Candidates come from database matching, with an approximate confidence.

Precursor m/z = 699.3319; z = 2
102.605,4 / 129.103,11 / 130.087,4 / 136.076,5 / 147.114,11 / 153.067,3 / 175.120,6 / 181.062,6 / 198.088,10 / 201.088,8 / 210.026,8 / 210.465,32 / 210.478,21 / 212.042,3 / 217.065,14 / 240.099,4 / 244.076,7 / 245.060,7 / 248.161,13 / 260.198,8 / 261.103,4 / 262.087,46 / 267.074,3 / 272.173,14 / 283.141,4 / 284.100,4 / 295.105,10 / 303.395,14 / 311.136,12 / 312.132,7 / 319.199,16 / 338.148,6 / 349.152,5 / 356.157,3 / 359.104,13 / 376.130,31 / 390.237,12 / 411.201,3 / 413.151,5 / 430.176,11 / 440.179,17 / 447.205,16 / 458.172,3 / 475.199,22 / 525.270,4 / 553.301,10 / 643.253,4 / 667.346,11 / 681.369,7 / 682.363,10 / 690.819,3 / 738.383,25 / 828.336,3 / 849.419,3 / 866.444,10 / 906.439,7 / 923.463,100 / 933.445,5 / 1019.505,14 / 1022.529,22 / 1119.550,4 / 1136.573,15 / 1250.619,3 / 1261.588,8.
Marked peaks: 147.114 = y1; 248.161 = y2; 319.199 = y3; 390.237 = y4; 553.301 = y5; 667.346 = y6; 738.383 = y7; 866.444 = y8; 923.463 = y9; 1022.529 = y10; 1136.573 = y11; 1250.619 = y12; 262.087 = b2; 376.130 = b3; 475.199 = b4; 129.103 = y1-H2O; 130.087 = y1-NH3; 849.419 = y8-NH3; 906.439 = y9-NH3; 1119.550 = y11-NH3; 198.088 = b2-CH4SO; 244.076 = b2-H2O; 245.060 = b2-NH3; 312.132 = b3-CH4SO; 359.104 = b3-NH3; 411.201 = b4-CH4SO; 458.172 = b4-NH3; 643.253 = b6-NH3; 828.336 = b8-NH3; 447.205 = a4; 690.819 = precursor-NH3 2+; 349.152 = ANY internal; 136.076 = imm. Y
Leading candidate: M(ox)NNVGQANYAATK [99%]
Molecular formula: C57H92N18O21S
Calculated monoisotopic mass: 1396.6405 Da
Bonds covered: 12 of 12
Stretches of unproven order: none

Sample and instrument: Sampled organism(s): Drosophila melanogaster. Digest: trypsin. Precursors were fragmented using HCD.